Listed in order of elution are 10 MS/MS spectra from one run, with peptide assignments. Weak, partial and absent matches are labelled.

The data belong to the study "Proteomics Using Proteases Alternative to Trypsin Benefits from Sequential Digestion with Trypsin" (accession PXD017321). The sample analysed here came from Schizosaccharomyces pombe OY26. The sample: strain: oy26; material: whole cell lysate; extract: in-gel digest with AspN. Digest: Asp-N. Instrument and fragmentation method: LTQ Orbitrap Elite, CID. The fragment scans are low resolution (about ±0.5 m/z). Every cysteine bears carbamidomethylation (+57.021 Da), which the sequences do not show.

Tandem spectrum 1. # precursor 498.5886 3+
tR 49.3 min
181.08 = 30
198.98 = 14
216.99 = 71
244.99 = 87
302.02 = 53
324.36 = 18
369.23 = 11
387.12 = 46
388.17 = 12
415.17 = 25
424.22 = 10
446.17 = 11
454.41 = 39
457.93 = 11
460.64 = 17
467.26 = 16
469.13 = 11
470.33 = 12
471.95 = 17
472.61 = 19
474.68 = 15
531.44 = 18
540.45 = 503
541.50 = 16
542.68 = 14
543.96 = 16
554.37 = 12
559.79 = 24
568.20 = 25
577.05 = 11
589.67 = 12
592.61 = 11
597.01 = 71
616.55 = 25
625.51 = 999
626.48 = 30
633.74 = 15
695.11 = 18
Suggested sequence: DEGITSEDMKKKI (very high)
Mods: none; Calculated monoisotopic mass: 1492.7443 Da; Precursor mass error: -0.2 ppm; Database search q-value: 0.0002; Protein match: Iron-sulfur cluster biogenesis chaperone, mitochondrial (ssc1, P22774); Organism: Schizosaccharomyces pombe; Precursor neutral mass: 1492.744 Da
Matched peaks: 540.45 -> y9++ | 597.01 -> y10++ | 625.51 -> y11++ | 244.99 -> b2 | 302.02 -> b3 | 415.17 -> b4 | 216.99 -> a2 | 387.12 -> a4

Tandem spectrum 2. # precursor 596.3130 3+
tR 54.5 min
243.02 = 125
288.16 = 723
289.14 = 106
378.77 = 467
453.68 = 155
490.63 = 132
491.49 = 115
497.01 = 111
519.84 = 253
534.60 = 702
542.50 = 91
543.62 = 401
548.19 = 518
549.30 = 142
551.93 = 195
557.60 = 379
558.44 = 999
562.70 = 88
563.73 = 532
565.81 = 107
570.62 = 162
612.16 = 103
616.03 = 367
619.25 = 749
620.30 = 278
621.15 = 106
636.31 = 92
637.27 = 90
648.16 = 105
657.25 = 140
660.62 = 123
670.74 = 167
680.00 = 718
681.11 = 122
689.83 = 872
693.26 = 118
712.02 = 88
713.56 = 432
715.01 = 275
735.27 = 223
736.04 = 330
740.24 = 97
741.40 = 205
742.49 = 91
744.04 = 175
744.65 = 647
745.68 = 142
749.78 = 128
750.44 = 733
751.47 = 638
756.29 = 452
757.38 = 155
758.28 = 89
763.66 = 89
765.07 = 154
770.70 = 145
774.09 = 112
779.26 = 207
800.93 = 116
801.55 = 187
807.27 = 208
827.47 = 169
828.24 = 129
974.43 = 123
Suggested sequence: DAIEKKQFAHAMELR (very high)
Mods: none; Calculated monoisotopic mass: 1785.9196 Da; Precursor mass error: -1.4 ppm; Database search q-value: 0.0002; Protein match: ATP-dependent 6-phosphofructokinase (pfk1, O42938); Organism: Schizosaccharomyces pombe; Precursor neutral mass: 1785.917 Da
Matched peaks: 288.16 -> y2 | 548.19 -> y4 | 619.25 -> y5 | 756.29 -> y6 | 378.77 -> y6++ | 974.43 -> y8 | 551.93 -> y9++ | 616.03 -> y10++ | 680.00 -> y11++ | 744.65 -> y12++ | 800.93 -> y13++ | 534.60 -> y13+++ | 750.44 -> b13++ | 827.47 -> y7 or y14-H2O++ | 549.30 -> y4 iso1 | 757.38 -> y6 iso1

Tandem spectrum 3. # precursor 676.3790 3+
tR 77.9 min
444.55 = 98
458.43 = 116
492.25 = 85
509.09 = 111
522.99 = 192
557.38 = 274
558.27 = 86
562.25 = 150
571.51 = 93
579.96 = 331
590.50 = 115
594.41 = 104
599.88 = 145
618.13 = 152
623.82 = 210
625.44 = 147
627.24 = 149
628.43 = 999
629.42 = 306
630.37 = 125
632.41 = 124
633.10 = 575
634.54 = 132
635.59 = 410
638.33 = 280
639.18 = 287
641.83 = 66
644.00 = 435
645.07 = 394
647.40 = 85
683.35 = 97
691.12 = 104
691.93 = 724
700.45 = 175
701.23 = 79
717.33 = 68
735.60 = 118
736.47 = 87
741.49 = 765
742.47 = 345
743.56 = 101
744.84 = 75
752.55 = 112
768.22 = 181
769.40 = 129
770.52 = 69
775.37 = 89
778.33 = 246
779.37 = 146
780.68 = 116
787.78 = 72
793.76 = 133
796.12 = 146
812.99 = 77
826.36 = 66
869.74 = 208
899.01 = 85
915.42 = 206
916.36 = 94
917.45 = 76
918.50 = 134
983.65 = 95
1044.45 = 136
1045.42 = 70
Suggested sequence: DVYRLMHENKIAGRIVL (very high)
Mods: none; Calculated monoisotopic mass: 2026.1146 Da; Precursor mass error: +0.3 ppm; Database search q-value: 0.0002; Protein match: Alcohol dehydrogenase (adh1, P00332); Organism: Schizosaccharomyces pombe; Precursor neutral mass: 2026.115 Da
Matched peaks: 557.38 -> y5 | 628.43 -> y6 | 741.49 -> y7 | 983.65 -> y9 | 492.25 -> y9++ | 625.44 -> y11++ | 691.12 -> y12++ | 647.40 -> b5 | 778.33 -> b6 | 915.42 -> b7 | 458.43 -> b7++ | 1044.45 -> b8 | 522.99 -> b8++ | 579.96 -> b9++ | 644.00 -> b10++ | 700.45 -> b11++ | 899.01 -> b15++ | 558.27 -> y5 iso1 | 629.42 -> y6 iso1 | 742.47 -> y7 iso1 | 779.37 -> b6 iso1 | 916.36 -> b7 iso1 | 1045.42 -> b8 iso1

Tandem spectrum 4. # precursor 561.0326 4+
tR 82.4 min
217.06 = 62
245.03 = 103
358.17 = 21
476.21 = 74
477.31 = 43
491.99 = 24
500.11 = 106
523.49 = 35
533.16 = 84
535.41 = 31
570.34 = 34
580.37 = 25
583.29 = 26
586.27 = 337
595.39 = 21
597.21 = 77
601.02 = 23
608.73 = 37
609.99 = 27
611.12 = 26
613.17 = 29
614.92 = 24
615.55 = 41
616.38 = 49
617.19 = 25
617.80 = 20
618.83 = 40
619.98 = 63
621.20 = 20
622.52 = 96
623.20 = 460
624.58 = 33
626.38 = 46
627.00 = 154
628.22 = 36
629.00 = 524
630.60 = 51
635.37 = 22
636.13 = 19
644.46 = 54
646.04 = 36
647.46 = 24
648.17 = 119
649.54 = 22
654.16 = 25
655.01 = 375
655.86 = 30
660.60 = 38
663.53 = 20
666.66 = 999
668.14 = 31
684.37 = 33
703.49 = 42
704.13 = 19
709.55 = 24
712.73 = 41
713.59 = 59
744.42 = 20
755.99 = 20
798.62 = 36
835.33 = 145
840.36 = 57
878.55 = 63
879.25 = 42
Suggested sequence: DEIQCGLGRSGDLWAHSIVK (very high)
Mods: only the fixed ones; Calculated monoisotopic mass: 2240.1008 Da; Precursor mass error: +0.2 ppm; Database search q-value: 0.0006; Protein match: Probable acetylornithine aminotransferase, mitochondrial (arg1, O74548); Organism: Schizosaccharomyces pombe; Precursor neutral mass: 2240.101 Da
Matched peaks: 583.29 -> y5 | 840.36 -> y7 | 586.27 -> y16+++ | 629.00 -> y17+++ | 666.66 -> y18+++ | 245.03 -> b2 | 358.17 -> b3 | 217.06 -> a2

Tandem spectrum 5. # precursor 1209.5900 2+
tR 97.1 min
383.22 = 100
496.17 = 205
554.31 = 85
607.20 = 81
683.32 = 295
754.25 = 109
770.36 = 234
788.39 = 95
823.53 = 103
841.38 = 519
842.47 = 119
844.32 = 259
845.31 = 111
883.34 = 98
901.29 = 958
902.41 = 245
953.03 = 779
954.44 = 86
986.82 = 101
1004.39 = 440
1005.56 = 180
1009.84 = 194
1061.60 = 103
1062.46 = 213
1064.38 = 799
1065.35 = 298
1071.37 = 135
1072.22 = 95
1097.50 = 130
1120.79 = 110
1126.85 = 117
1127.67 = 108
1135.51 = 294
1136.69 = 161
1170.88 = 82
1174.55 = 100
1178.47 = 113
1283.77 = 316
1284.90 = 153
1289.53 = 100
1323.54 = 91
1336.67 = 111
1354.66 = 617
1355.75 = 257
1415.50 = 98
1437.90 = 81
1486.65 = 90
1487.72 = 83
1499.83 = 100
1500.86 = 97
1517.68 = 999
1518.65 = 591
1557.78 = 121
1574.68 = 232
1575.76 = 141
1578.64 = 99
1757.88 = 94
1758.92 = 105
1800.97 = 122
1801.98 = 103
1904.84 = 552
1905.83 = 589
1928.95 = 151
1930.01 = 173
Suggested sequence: DLATLPGTAKEVSAYGPEGAAAAEE (high)
Mods: none; Calculated monoisotopic mass: 2417.1598 Da; Precursor mass error: +2.3 ppm; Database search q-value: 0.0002; Protein match: Elongation factor 1-beta (tef5, O74173); Organism: Schizosaccharomyces pombe; Precursor neutral mass: 2417.165 Da
Matched peaks: 844.32 -> y9 | 901.29 -> y10 | 1064.38 -> y11 | 1135.51 -> y12 | 1578.64 -> y16 | 1904.84 -> y20 | 953.03 -> y20++ | 1097.50 -> b11 | 1283.77 -> b13 | 1354.66 -> b14 | 1517.68 -> b15 | 1574.68 -> b16 | 1800.97 -> b18 | 1928.95 -> b20 | 883.34 -> y10-H2O | 383.22 -> b4-H2O | 496.17 -> b5-H2O | 1336.67 -> b14-H2O | 1557.78 -> b16-NH3 | 845.31 -> y9 iso1 | 902.41 -> y10 iso1 | 1065.35 -> y11 iso1 | 1136.69 -> y12 iso1 | 1284.90 -> b13 iso1 | 1355.75 -> b14 iso1 | 1518.65 -> b15 iso1 | 1575.76 -> b16 iso1 | 1801.98 -> b18 iso1 | 1905.83 -> y20 iso1 | 1930.01 -> b20 iso1

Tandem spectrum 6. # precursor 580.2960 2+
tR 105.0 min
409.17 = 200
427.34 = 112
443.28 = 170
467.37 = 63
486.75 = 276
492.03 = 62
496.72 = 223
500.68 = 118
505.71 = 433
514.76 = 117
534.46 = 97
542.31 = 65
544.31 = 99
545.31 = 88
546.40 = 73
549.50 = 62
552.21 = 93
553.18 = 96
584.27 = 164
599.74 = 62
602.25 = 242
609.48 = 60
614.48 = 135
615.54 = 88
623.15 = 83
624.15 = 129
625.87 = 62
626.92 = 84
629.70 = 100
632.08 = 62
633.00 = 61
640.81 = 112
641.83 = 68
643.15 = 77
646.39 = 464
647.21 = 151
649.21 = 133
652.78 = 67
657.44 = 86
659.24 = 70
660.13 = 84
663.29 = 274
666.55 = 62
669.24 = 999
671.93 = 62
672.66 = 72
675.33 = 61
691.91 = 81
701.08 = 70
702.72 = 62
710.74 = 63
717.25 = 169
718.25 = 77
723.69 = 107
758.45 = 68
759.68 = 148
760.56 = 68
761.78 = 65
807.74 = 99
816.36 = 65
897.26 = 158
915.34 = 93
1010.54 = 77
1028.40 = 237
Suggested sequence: DSAAGTVDPTIL (high)
Mods: none; Calculated monoisotopic mass: 1158.5768 Da; Precursor mass error: +0.5 ppm; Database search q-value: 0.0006; Protein match: Small ribosomal subunit protein uS2B (rps002, Q9P546); Organism: Schizosaccharomyces pombe; Precursor neutral mass: 1158.577 Da
Matched peaks: 443.28 -> y4 | 657.44 -> y6 | 758.45 -> y7 | 602.25 -> b7 | 717.25 -> b8 | 915.34 -> b10 | 1028.40 -> b11 | 584.27 -> b7-H2O | 1010.54 -> b11-H2O | 718.25 -> b8 iso1

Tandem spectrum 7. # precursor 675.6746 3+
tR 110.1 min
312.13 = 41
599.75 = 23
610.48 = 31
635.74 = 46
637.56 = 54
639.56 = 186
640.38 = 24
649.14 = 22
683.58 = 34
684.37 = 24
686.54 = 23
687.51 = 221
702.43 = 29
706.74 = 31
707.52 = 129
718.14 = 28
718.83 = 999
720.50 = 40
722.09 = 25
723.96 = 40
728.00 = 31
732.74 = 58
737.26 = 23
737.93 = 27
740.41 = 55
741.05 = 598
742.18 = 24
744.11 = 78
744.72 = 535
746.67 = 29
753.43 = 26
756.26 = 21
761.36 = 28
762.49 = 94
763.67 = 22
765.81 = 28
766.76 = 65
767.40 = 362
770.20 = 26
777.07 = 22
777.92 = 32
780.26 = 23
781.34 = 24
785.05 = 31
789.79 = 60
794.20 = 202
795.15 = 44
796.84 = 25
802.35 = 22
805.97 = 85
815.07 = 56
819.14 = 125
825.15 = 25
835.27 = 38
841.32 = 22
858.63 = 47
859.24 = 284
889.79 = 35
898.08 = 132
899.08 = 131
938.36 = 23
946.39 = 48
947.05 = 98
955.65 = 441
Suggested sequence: DIQYGKEPNNPWSVPALP (high)
Mods: none; Calculated monoisotopic mass: 2024.0003 Da; Precursor mass error: +0.8 ppm; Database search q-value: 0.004; Protein match: Branched-chain-amino-acid aminotransferase, mitochondrial (eca39, O14370); Organism: Schizosaccharomyces pombe; Precursor neutral mass: 2024.002 Da
Matched peaks: 687.51 -> b6-H2O | 805.97 -> b14-H2O++ | 955.65 -> y17++ or b17++

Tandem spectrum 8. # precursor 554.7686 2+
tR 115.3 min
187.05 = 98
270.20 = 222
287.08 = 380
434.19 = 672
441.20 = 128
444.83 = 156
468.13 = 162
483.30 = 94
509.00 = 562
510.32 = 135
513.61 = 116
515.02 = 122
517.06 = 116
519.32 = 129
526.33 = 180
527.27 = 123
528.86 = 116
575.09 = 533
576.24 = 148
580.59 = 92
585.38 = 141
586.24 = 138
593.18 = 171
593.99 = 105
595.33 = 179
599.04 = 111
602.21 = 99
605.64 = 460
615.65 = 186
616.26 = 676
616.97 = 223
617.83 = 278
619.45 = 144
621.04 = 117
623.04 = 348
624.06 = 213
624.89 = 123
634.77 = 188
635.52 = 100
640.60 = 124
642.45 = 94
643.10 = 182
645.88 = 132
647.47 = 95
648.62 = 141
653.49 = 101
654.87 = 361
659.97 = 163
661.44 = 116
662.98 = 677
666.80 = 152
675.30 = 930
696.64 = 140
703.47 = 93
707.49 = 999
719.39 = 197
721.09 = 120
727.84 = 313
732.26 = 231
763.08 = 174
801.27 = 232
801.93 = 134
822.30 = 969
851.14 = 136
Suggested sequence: DPSLYVFPNG (high)
Mods: none; Calculated monoisotopic mass: 1107.5237 Da; Precursor mass error: -0.9 ppm; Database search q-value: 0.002; Protein match: Putative ATP-dependent RNA helicase ste13 (ste13, Q09181); Organism: Schizosaccharomyces pombe; Precursor neutral mass: 1107.523 Da
Matched peaks: 287.08 -> y3 | 434.19 -> y4 | 675.30 -> b6 | 822.30 -> b7

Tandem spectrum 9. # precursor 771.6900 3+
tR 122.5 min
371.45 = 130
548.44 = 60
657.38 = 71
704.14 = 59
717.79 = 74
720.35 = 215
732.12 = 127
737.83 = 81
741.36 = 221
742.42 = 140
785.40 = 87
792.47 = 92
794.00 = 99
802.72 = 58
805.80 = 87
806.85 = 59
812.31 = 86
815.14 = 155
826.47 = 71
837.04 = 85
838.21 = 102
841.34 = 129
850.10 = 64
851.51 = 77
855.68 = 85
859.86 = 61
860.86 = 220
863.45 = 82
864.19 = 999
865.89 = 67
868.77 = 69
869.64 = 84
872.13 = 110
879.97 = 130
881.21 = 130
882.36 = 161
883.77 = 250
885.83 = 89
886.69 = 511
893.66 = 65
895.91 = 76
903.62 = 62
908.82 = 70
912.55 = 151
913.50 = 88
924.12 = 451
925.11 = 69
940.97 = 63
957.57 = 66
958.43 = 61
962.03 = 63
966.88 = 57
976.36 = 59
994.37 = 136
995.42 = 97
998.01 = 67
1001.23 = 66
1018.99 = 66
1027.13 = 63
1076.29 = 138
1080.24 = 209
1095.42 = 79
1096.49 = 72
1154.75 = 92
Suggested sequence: DEGYSPVFVTPPTNSPYAEVSG (low)
Precursor neutral mass: 2312.048 Da
Matched peaks: 994.37 -> b9 | 1095.42 -> b10 | 962.03 -> b18++ | 1076.29 -> b20++ | 976.36 -> b9-H2O | 720.35 -> a7 | 995.42 -> b9 iso1

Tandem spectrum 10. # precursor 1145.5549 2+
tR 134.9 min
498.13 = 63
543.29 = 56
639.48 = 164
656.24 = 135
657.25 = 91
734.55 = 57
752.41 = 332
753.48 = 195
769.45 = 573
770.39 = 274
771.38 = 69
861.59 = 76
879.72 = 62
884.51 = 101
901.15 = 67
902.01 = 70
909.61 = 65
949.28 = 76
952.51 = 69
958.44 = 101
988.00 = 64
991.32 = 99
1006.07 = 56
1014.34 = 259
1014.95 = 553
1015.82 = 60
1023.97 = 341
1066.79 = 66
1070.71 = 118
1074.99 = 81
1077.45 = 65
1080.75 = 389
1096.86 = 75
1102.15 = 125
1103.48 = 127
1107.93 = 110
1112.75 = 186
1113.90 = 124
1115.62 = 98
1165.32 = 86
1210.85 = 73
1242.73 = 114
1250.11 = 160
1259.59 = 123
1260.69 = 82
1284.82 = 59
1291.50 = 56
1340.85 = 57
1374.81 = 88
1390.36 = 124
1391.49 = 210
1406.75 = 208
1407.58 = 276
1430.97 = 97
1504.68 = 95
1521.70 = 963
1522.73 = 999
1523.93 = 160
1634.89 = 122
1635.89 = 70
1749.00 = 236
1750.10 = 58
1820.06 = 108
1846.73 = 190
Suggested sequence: DNEIALIDPETSMEEASSILI (high)
Mods: none; Calculated monoisotopic mass: 2289.0934 Da; Precursor mass error: +0.8 ppm; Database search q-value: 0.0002; Protein match: Protein sds23/moc1 (sds23, Q09826); Organism: Schizosaccharomyces pombe; Precursor neutral mass: 2289.095 Da
Matched peaks: 861.59 -> y8 | 1406.75 -> y13 | 1521.70 -> y14 | 1634.89 -> y15 | 543.29 -> b5 | 656.24 -> b6 | 769.45 -> b7 | 884.51 -> b8 | 1291.50 -> y12-H2O | 639.48 -> b6-NH3 | 752.41 -> b7-NH3 | 753.48 -> b7-NH3 iso1 | 770.39 -> b7 iso1 | 1522.73 -> y14 iso1 | 1635.89 -> y15 iso1